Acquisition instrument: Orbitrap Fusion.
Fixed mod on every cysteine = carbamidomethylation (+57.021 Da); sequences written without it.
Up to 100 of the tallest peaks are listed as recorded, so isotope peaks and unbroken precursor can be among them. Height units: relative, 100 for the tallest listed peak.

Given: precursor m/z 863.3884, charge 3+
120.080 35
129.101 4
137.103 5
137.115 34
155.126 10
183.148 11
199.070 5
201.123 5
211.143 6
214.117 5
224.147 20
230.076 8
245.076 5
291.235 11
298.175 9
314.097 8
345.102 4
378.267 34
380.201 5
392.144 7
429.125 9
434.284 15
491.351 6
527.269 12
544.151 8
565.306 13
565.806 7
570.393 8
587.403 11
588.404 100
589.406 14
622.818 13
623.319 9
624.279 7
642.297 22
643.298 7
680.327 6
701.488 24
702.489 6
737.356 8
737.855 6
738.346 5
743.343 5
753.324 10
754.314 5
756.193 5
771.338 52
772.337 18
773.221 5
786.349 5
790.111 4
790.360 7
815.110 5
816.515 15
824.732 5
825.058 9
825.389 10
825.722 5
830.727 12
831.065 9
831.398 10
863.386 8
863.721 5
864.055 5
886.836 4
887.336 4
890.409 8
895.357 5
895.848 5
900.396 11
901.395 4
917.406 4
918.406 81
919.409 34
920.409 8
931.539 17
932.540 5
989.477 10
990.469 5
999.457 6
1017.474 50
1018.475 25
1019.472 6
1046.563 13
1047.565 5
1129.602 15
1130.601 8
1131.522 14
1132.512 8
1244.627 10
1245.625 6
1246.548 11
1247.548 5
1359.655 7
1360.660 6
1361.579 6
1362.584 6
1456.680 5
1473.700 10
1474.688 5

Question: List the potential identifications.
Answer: K[+8.0142]GGEFDEFVNDDT[+79.9663]DDDLPISK[+8.0142]K[+8.0142] (confidence 0.99)

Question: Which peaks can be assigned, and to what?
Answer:
120.080 Imm-F
137.115 y1-18
155.126 y1
183.148 int. LP-28
201.123 int. IS
211.143 int. LP
214.117 int. VN
224.147 int. SK[+8.0142]
230.076 int. ND
245.076 int. DE
291.235 y2
298.175 int. PIS
345.102 int. NDD
378.267 y3
380.201 b4
392.144 int. EFD
434.284 int. PISK[+8.0142]
491.351 y4
527.269 b5
565.306 y10-98^2
565.806 y10-98^2 M+1
570.393 y5-18
588.404 y5
589.406 y5 M+1
622.818 y11-98^2
623.319 y11-98^2 M+1
624.279 b6-18
642.297 b6
643.298 b6 M+1
680.327 y12-98^2
701.488 y6
702.489 y6 M+1
737.356 y13-98^2
737.855 y13-98^2 M+1
738.346 y13-98^2 M+2
743.343 a7
753.324 b7-18
754.314 b7-17
771.338 b7
772.337 b7 M+1
786.349 y13^2
816.515 y7
830.727 parent-98^3
831.065 parent-98^3 M+1
831.398 parent-98^3 M+2
863.386 parent^3
863.721 parent^3 M+1
864.055 parent^3 M+2
890.409 a8
895.357 b16-98^2
895.848 b16-98^2 M+1
900.396 b8-18
901.395 b8-18 M+1
918.406 b8
919.409 b8 M+1
920.409 b8 M+2
931.539 y8
932.540 y8 M+1
989.477 a9
990.469 a9 M+1
999.457 b9-18
1017.474 b9
1018.475 b9 M+1
1019.472 b9 M+2
1046.563 y9
1047.565 y9 M+1
1129.602 y10-98
1130.601 y10-98 M+1
1131.522 b10
1132.512 b10 M+1
1244.627 y11-98
1245.625 y11-98 M+1
1246.548 b11
1247.548 b11 M+1
1359.655 y12-98
1360.660 y12-98 M+1
1361.579 b12
1362.584 b12 M+1
1473.700 y13-98
1474.688 y13-98 M+1

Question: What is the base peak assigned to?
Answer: m/z 588.404 = y5; the last 5 residues (PISKK), charge 1+.

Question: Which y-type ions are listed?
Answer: y1, y2, y3, y4, y5, y6, y7, y8, y9 and y13.

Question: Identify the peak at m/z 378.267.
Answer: Assignment for m/z 378.267: y3, i.e. the last 3 residues (SKK), charge 1+.